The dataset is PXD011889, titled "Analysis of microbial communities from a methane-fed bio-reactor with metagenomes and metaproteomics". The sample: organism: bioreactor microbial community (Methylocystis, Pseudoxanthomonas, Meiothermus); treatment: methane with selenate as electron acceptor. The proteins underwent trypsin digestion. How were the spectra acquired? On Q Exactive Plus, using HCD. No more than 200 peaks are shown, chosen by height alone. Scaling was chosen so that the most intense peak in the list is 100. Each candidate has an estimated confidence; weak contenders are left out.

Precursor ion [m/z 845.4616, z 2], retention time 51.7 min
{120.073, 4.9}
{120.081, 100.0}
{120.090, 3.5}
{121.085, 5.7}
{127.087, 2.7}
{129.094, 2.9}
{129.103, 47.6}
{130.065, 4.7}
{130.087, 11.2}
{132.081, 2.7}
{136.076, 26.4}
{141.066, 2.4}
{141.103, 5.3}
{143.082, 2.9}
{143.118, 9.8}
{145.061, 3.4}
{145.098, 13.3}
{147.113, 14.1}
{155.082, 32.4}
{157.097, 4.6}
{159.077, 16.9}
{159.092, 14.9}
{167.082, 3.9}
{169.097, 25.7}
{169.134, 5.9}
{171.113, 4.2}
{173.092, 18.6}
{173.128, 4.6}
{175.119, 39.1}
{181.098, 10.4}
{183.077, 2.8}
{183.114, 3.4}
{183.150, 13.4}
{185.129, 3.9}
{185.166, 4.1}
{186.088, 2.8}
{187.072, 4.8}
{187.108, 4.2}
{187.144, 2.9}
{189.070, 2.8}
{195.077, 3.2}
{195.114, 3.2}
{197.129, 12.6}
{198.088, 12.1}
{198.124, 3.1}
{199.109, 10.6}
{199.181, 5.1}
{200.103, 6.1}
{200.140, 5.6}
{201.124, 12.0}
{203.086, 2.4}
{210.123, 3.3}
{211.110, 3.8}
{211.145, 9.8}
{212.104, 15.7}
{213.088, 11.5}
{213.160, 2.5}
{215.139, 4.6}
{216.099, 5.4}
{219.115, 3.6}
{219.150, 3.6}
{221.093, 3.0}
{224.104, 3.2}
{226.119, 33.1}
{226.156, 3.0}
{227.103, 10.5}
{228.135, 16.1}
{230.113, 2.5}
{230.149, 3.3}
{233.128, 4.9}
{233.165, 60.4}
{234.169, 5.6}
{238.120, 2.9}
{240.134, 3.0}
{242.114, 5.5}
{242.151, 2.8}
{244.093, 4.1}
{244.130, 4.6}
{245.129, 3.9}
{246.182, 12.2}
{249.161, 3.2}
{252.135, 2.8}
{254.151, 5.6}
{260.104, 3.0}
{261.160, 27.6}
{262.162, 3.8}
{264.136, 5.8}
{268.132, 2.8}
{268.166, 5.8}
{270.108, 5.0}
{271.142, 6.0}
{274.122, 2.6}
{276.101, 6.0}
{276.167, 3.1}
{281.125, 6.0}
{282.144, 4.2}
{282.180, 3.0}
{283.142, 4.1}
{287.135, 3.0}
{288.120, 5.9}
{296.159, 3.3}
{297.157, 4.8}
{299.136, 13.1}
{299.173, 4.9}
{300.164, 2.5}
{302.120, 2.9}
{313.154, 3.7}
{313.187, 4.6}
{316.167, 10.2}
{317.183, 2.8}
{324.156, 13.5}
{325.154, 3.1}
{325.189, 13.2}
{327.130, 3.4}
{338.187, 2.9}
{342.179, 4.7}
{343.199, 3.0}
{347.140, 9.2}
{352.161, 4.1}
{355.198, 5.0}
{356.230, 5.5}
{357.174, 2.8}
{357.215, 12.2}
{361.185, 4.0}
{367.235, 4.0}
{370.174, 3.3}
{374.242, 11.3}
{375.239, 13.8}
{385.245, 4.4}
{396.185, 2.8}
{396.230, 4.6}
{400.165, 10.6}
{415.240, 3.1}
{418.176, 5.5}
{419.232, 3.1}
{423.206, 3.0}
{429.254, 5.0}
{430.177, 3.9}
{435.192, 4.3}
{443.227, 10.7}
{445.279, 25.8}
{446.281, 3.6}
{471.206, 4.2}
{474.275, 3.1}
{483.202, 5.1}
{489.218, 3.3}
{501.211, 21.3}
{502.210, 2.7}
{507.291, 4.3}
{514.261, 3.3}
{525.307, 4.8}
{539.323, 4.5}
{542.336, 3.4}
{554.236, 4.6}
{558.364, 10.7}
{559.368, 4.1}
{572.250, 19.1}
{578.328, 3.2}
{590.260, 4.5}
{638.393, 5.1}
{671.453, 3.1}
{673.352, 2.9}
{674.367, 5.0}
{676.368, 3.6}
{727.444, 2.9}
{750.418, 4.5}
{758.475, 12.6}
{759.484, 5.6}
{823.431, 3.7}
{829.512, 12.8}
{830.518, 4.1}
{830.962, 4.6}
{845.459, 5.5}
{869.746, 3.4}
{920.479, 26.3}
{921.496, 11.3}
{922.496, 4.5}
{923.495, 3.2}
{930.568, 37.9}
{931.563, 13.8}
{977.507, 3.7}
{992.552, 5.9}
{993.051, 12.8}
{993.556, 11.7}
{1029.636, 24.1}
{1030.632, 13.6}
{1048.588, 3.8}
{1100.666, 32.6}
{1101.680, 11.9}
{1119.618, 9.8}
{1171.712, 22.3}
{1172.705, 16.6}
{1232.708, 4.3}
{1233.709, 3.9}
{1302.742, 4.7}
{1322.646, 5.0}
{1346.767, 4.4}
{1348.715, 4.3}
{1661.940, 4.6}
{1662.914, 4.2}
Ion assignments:
* 147.11 = y1
* 246.18 = y2
* 374.24 = y3
* 445.28 = y4
* 558.36 = y5
* 671.45 = y6
* 758.48 = y7
* 829.51 = y8
* 930.57 = y9
* 1029.64 = y10
* 1100.67 = y11
* 1171.71 = y12
* 1302.74 = y13
* 173.09 = b2
* 244.13 = b3
* 590.26 = b7
* 129.10 = y1-H2O
* 130.09 = y1-NH3
* 356.23 = y3-H2O
* 357.22 = y3-NH3
* 542.34 = y11-NH3++
* 750.42 = y16-H2O++
* 155.08 = b2-H2O
* 226.12 = b3-H2O
* 313.15 = b4-H2O
* 370.17 = b5-H2O
* 501.21 = b6-H2O
* 572.25 = b7-H2O
* 145.10 = a2
* 198.09 = int(ASG-H2O)
* 216.10 = int(ASG)
* 242.15 = int(AAV)
* 274.12 = int(MAA)
* 276.10 = int(SGM)
* 299.17 = int(AQV)
* 313.19 = int(LAQ)
* 343.20 = int(AAVT)
* 347.14 = int(ASGM)
* 385.25 = int(ASLL)
* 446.28 = y4 isotope
* 502.21 = b6-H2O isotope
* 559.37 = y5 isotope
* 759.48 = y7 isotope
* 830.52 = y8 isotope
* 931.56 = y9 isotope
* 1030.63 = y10 isotope
* 1172.71 = y12 isotope
Assignment: ATASGMAAVTASLLAQVK [0.99]
Modified residues: none
Chemical formula: C72H128N20O24S
Calculated mass: 1688.9131 Da
Precursor error: -2.6 ppm
Intensity explained: 35%
Bond coverage: 15 of 17
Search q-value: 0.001
Source protein: O-succinylhomoserine sulfhydrylase (metZ, A0A9W6GW04)
Neutral mass: 1688.909 Da
Residues the ladder does not order: A1-T2, S4-G5